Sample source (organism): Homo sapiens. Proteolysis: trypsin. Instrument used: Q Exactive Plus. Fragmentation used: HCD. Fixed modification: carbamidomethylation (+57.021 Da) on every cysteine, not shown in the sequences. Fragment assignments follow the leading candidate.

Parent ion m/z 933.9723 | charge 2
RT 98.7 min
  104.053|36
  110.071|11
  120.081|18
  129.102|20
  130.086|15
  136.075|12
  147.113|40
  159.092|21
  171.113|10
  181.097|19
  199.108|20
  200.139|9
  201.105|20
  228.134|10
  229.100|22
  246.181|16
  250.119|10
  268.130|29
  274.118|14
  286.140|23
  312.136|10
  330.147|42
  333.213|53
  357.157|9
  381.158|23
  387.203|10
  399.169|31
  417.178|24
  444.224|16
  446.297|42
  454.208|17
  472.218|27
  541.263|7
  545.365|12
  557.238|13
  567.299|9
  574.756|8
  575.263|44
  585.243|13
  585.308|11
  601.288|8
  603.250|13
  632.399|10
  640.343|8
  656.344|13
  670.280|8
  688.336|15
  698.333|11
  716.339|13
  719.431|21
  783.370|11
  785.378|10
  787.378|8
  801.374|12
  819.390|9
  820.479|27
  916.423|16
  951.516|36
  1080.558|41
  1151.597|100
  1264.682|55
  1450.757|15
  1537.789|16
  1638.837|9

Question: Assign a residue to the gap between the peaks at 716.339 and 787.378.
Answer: The two peaks differ by 71.039; this matches alanine (A), residue mass 71.037.

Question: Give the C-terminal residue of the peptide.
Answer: Lysine (K)

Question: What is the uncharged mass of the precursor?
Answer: The expression (m/z − 1.00728) × 2 evaluates to 1865.930 Da.

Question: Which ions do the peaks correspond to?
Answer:
- y(1), 147.113
- y(2), 246.181
- y(3), 333.213
- y(4), 446.297
- y(5), 545.365
- y(6), 632.399
- y(7), 719.431
- y(8), 820.479
- y(9), 951.516
- y(10), 1080.558
- y(11), 1151.597
- y(12), 1264.682
- y(13), 1450.757
- y(14), 1537.789
- y(15), 1638.837
- b(2), 229.100
- b(3), 330.147
- b(4), 417.178
- b(6), 716.339
- b(7), 787.378
- b(8), 916.423
- y(1)-H2O, 129.102
- y(1)-NH3, 130.086
- y(11)-H2O 2+, 567.299
- b(3)-H2O, 312.136
- b(4)-H2O, 399.169
- b(5)-H2O, 585.243
- b(6)-H2O, 698.333
- a(2), 201.105
- int PT-CO, 171.113
- int PT-H2O, 181.097
- int PT, 199.108
- int PTS-H2O, 268.130
- int SW, 274.118
- int PTS, 286.140
- int SWL, 387.203
- int PTSW, 472.218
- int PTSWLA, 656.344
- M immonium, 104.053
- W immonium, 159.092

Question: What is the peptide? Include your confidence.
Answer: MPTSWLAEMTSSVISVK (near certain)

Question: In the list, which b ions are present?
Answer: b2, b3, b4, b6, b7 and b8.

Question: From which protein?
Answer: Coxsackievirus and adenovirus receptor (CXADR, P78310), residues 184 to 200.

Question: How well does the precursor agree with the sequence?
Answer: +1.8 ppm, based on a calculated m/z of 933.9706.

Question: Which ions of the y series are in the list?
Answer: y1, y2, y3, y4, y5, y6, y7, y8, y9, y10, y11, y12, y13, y14 and y15.